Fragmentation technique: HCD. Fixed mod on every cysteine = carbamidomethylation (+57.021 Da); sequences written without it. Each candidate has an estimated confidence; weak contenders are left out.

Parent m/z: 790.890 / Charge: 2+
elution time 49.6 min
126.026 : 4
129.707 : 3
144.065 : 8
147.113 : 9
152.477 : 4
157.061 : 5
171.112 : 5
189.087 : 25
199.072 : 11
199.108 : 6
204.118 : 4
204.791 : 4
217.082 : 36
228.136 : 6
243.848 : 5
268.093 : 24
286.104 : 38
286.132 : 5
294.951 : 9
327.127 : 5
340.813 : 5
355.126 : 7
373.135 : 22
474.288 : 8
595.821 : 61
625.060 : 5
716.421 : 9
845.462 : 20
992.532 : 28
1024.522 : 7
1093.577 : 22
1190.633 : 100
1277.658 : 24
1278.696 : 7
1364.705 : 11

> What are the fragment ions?
- 1190.63: y10
- 595.82: y10++
- 286.10: b3-H2O
- 217.08: b2
- 992.53: y8
- 189.09: a2
- 1277.66: y11
- 1093.58: y9
- 373.14: b4-H2O
- 845.46: y7
- 1364.71: y12
- 199.07: b2-H2O
- 716.42: y6
- 147.11: y1
- 474.29: y4
- 199.11: internal PT
- 171.11: internal PT-CO

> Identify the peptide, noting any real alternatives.
DTSSPTFELEDLVK
Certainty: confident, 99%

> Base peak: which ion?
It is y10 at m/z 1190.633: the last 10 residues (PTFELEDLVK), charge 1+.

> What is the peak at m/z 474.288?
The ion at m/z 474.288 is y4, corresponding to the last 4 residues (DLVK), charge 1+.

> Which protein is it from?
Secernin-3 (SCRN3, Q0VDG4), residues 323 to 336.